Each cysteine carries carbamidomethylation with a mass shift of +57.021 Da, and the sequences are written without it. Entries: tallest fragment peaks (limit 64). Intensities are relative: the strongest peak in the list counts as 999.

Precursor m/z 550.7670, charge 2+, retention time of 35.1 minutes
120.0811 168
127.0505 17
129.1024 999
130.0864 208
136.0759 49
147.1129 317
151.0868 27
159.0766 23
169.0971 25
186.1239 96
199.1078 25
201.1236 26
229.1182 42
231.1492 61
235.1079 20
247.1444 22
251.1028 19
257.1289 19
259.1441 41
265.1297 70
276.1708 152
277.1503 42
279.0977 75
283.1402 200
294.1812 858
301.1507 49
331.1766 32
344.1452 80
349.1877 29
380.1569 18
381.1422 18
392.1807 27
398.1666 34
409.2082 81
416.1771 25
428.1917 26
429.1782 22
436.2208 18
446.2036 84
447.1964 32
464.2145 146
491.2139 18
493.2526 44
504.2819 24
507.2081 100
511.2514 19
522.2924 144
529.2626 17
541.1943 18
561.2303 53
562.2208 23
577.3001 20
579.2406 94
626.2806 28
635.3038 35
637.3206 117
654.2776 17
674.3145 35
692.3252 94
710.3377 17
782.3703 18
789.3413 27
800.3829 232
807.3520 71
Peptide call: no peptide assigned

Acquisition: The sample was obtained from Homo sapiens. Protein digestion was performed with trypsin. Fragmentation method: HCD.